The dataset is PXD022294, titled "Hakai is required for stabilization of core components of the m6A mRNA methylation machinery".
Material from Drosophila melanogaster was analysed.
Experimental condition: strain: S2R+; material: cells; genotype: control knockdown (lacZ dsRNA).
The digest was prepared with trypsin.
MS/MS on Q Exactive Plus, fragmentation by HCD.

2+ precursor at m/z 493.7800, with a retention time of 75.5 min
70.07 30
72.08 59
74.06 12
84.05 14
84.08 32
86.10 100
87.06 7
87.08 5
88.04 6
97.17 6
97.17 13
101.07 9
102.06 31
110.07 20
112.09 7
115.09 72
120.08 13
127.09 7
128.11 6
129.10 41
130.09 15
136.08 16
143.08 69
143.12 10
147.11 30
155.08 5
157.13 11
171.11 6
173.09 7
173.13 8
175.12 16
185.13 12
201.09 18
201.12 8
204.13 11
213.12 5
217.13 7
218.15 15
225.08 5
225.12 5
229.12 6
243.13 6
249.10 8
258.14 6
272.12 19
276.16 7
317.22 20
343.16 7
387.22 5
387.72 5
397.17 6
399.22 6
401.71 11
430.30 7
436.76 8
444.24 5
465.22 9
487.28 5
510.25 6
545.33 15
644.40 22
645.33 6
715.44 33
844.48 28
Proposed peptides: {"AAEAVDIVAK": "99%"}
Modifications: none; Monoisotopic mass: 985.5444 Da; Precursor mass error: +1.0 ppm; Cleavages seen: 8 of 9; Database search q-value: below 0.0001; Measured neutral mass: 985.545 Da; Residues whose order the peaks leave open: none
Ions assigned:
72.08 → immonium V
84.05 → immonium E-H2O
84.08 → immonium K-NH3
86.10 → immonium L/I
88.04 → immonium D
102.06 → immonium E
115.09 → a2
129.10 → y1-H2O
130.09 → y1-NH3
143.08 → b2
143.12 → int AV-CO
147.11 → y1
171.11 → int AV
173.09 → int AE-CO
201.09 → int AE
201.12 → y2-NH3
218.15 → y2
229.12 → int DI
272.12 → b3
317.22 → y3
343.16 → b4
399.22 → int AVDI
430.30 → y4
545.33 → y5
644.40 → y6
715.44 → y7
844.48 → y8